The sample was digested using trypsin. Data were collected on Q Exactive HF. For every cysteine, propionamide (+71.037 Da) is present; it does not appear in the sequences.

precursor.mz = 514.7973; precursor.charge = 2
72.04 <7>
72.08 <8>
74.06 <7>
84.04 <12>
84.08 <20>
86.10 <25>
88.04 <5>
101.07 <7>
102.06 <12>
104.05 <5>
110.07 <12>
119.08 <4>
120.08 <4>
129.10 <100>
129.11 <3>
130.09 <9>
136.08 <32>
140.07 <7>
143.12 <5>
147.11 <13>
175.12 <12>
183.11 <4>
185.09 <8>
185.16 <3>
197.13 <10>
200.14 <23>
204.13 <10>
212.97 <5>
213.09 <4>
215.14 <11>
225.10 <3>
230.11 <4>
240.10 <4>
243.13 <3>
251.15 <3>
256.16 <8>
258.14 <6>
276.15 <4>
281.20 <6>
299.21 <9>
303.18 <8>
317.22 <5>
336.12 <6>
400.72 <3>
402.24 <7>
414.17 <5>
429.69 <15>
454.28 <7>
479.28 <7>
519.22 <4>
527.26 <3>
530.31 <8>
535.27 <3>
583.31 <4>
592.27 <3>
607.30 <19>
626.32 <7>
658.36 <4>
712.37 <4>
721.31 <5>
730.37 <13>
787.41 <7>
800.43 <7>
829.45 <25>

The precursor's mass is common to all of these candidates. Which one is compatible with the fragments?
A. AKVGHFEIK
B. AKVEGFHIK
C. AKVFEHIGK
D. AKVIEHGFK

Pick C, AKVFEHIGK. In terms of matched b and y ions, the counts are 6 for A, 6 for B, 10 for C and 6 for D.

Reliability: almost certain
Fragment annotation: 72.08: Imm-V, 84.04: Imm-E-H2O, 84.08: Imm-K-NH3, 86.10: Imm-L/I, 102.06: Imm-E, 110.07: Imm-H, 120.08: Imm-F, 129.10: y1-H2O, 130.09: y1-NH3, 147.11: y1, 183.11: b2-NH3, 200.14: b2, 204.13: y2, 281.20: b3-H2O, 299.21: b3, 317.22: y3, 414.17: FEH internal, 454.28: y4, 479.28: y8++, 527.26: FEHI internal, 583.31: y5, 712.37: b6, 829.45: y7